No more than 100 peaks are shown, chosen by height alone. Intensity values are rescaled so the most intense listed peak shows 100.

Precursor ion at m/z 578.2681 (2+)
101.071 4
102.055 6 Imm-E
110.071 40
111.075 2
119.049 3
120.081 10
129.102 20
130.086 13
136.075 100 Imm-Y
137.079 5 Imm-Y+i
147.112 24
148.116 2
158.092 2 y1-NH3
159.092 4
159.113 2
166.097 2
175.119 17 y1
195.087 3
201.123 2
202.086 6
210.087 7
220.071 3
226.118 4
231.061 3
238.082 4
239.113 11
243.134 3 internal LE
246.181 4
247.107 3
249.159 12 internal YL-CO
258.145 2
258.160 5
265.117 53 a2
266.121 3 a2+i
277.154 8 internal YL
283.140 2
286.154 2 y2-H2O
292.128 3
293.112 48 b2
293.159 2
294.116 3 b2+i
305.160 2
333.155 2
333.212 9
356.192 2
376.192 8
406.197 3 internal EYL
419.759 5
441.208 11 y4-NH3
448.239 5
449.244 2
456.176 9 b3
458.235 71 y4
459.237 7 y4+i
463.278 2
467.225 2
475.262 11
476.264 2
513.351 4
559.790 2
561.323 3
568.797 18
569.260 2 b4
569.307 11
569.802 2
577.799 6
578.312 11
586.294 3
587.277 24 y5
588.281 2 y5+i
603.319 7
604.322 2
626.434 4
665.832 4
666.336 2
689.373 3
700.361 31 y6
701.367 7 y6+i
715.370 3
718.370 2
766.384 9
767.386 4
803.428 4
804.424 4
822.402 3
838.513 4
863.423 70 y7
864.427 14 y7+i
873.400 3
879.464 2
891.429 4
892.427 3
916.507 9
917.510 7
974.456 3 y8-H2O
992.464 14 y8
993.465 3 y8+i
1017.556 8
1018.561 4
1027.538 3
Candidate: YEYLEPGER
Chance of being right: 0.99
Modified residues: none
Molecular formula: C52H74N12O18
Calculated mass: 1154.5244 Da
Cleavages seen: 6 of 8
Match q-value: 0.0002
Order taken from the database: P6-E8
Likely interfering peptide: HTLNQIDSVK/2 at m/z 577.81, with y1 147.112, b2 239.113, y2 246.181, y3 333.212, y4 448.239, y5 561.323, y7 803.428, y8 916.507, y9 1017.556

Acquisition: Enzyme used for proteolysis: trypsin. Note that the instrument was Q Exactive HF-X.